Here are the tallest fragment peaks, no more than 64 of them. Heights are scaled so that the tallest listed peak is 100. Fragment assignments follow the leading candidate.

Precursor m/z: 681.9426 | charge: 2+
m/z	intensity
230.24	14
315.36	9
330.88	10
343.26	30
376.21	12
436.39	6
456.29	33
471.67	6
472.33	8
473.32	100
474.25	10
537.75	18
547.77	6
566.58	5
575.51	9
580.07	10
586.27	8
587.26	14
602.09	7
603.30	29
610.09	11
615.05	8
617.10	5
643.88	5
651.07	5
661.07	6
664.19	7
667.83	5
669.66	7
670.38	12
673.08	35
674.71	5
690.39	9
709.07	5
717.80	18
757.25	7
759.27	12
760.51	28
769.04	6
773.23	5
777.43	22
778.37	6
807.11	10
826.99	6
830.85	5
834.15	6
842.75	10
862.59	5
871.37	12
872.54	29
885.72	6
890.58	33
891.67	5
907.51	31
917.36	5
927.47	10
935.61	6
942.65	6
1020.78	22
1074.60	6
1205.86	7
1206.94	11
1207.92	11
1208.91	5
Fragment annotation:
315.36	a1
343.26	b1
376.21	y1
456.29	b2
473.32	y2
474.25	y2+i
575.51	a3
586.27	y3
603.30	b3
673.08	parent-H2O²⁺
690.39	b4
760.51	y5
777.43	b5
778.37	b5+i
862.59	a6
872.54	b6-H2O
890.58	b6
891.67	b6+i
907.51	y6
1020.78	y7
Peptide matches: {"(tmt)-LLFSSIPK(tmt)": "confident"}
Molecular formula: C60[13C]8H113N11[15N]2O15
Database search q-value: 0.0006

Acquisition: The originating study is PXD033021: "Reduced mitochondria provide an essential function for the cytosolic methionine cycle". The sample was prepared from Paratrimastix pyriformis. Conditions of this sample: material: cells; tmt channels: differential centrifugation subcellular fractions (LOPIT). The protease used was trypsin. The instrument in this experiment was Orbitrap Fusion; ions were fragmented by CID. Fragments were measured at unit resolution, so match them within 0.5 m/z.